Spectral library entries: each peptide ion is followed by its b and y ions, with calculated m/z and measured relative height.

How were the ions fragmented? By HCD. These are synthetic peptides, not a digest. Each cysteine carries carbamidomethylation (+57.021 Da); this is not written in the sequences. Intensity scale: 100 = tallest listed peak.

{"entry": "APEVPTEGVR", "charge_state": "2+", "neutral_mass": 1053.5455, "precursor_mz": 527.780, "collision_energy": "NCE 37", "data": [[169.097,17,"b2"],[175.119,6,"y1"],[298.140,31,"b3"],[329.680,6,"y6^2"],[331.209,10,"y3"],[397.208,3,"b4"],[460.251,2,"y4"],[492.261,2,"y9^2"],[561.299,5,"y5"],[658.352,100,"y6"],[757.420,18,"y7"],[886.463,18,"y8"],[983.516,2,"y9"]]}

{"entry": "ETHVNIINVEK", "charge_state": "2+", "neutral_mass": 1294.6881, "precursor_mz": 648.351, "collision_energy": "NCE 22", "data": [[147.113,6,"y1"],[276.155,11,"y2"],[368.156,22,"b3"],[467.225,22,"b4"],[489.267,11,"y4"],[533.306,100,"y9^2"],[583.830,33,"y10^2"],[602.351,11,"y5"],[694.352,6,"b6"],[715.435,6,"y6"],[807.436,6,"b7"],[829.478,44,"y7"],[928.546,22,"y8"],[1020.547,6,"b9"],[1149.590,6,"b10"]]}

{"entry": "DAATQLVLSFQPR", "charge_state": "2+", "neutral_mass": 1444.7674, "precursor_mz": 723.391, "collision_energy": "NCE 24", "data": [[175.119,2,"y1"],[187.071,12,"b2"],[258.108,20,"b3"],[272.172,50,"y2"],[359.156,19,"b4"],[400.230,25,"y3"],[487.215,13,"b5"],[544.317,3,"y9^2"],[547.299,32,"y4"],[594.840,9,"y10^2"],[600.299,38,"b6"],[630.359,2,"y11^2"],[634.331,80,"y5"],[699.367,39,"b7"],[747.415,100,"y6"],[812.451,17,"b8"],[846.483,82,"y7"],[899.483,7,"b9"],[959.567,47,"y8"],[1087.626,26,"y9"],[1174.610,3,"b11"],[1188.674,10,"y10"],[1259.711,2,"y11"]]}

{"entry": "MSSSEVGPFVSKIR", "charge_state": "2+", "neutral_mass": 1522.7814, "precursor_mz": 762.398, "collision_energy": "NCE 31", "data": [[175.119,7,"y1"],[219.080,9,"b2"],[288.203,2,"y2"],[306.112,3,"b3"],[416.298,1,"y3"],[423.763,4,"y7^2"],[452.274,6,"y8^2"],[501.808,8,"y9^2"],[503.330,15,"y4"],[522.186,8,"b5"],[566.330,4,"y10^2"],[602.398,4,"y5"],[609.846,5,"y11^2"],[621.255,1,"b6"],[653.362,12,"y12^2"],[696.878,14,"y13^2"],[749.467,1,"y6"],[846.520,39,"y7"],[903.541,100,"y8"],[1002.609,37,"y9"],[1131.652,12,"y10"],[1218.684,8,"y11"],[1305.716,7,"y12"],[1392.748,3,"y13"]]}

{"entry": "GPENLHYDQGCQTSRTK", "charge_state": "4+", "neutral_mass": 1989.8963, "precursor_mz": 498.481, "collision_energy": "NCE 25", "data": [[155.081,17,"b2"],[448.538,8,"y11^3"],[491.294,8,"y4"],[494.225,75,"y12^3"],[531.919,8,"y13^3"],[533.259,8,"y9^2"],[569.934,29,"y14^3"],[590.772,8,"y10^2"],[592.341,8,"y5"],[612.948,100,"y15^3"],[645.299,4,"y16^3"],[672.304,17,"y11^2"],[740.833,4,"y12^2"]]}

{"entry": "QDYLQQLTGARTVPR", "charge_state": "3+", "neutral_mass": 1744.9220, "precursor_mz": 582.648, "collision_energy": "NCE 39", "data": [[175.119,24,"y1"],[244.093,25,"b2"],[272.172,21,"y2"],[314.698,1,"y5^2"],[350.217,2,"y6^2"],[371.240,5,"y3"],[378.727,14,"y7^2"],[407.156,13,"b3"],[429.251,28,"y8^2"],[472.288,12,"y4"],[485.793,34,"y9^2"],[520.240,2,"b4"],[549.823,66,"y10^2"],[613.852,100,"y11^2"],[670.394,48,"y12^2"],[699.426,1,"y6"],[751.926,36,"y13^2"],[756.448,2,"y7"],[809.439,14,"y14^2"],[857.495,3,"y8"],[970.579,2,"y9"]]}

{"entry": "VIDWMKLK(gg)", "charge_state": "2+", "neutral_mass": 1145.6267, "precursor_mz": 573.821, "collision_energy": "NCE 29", "data": [[213.160,30,"b2"],[261.156,8,"y1"],[328.187,18,"b3"],[374.240,14,"y2"],[387.204,7,"b6^2"],[502.335,22,"y3"],[633.375,27,"y4"],[819.455,31,"y5"],[934.482,100,"y6"],[1047.566,14,"y7"]]}

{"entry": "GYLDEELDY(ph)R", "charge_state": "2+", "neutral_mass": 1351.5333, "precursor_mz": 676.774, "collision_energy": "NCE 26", "data": [[175.119,3,"y1"],[221.092,54,"b2"],[334.176,19,"b3"],[418.149,25,"y2"],[449.203,10,"b4"],[452.676,3,"y6^2"],[510.190,1,"y7^2"],[533.176,30,"y3"],[566.732,36,"y8^2"],[578.246,5,"b5"],[646.260,41,"y4"],[648.263,4,"y9^2"],[707.288,6,"b6"],[775.302,33,"y5"],[820.372,3,"b7"],[904.345,31,"y6"],[935.399,2,"b8"],[1019.372,100,"y7"],[1132.456,31,"y8"]]}

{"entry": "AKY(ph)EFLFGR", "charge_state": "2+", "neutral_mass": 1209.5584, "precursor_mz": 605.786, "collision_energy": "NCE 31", "data": [[175.119,7,"y1"],[200.139,23,"b2"],[232.140,19,"y2"],[379.209,31,"y3"],[443.169,16,"b3"],[492.293,22,"y4"],[570.268,62,"y8^2"],[572.212,7,"b4"],[639.361,29,"y5"],[719.280,5,"b5"],[768.404,31,"y6"],[832.364,8,"b6"],[979.432,4,"b7"],[1011.434,100,"y7"],[1036.454,1,"b8"],[1139.529,1,"y8"]]}

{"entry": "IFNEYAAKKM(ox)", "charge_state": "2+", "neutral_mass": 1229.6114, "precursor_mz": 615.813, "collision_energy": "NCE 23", "data": [[166.053,91,"y1"],[261.160,44,"b2"],[294.148,12,"y2"],[375.203,21,"b3"],[422.243,21,"y3"],[485.737,100,"y8^2"],[493.280,25,"y4"],[504.245,25,"b4"],[559.271,77,"y9^2"],[564.317,38,"y5"],[727.381,55,"y6"],[856.423,29,"y7"],[970.466,78,"y8"],[1065.573,26,"b9"],[1117.535,13,"y9"]]}

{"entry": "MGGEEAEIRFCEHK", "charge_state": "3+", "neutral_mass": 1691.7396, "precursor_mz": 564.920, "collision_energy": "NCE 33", "data": [[147.113,8,"y1"],[189.069,9,"b2"],[246.091,4,"b3"],[284.172,11,"y2"],[413.214,1,"y3"],[495.253,6,"y7^2"],[559.774,3,"y8^2"],[595.293,10,"y9^2"],[659.814,12,"y10^2"],[720.313,2,"y5"],[724.335,4,"y11^2"],[752.846,21,"y12^2"],[781.357,100,"y13^2"],[876.414,3,"y6"],[989.499,3,"y7"],[1118.541,2,"y8"],[1189.578,2,"y9"],[1280.540,2,"b11"]]}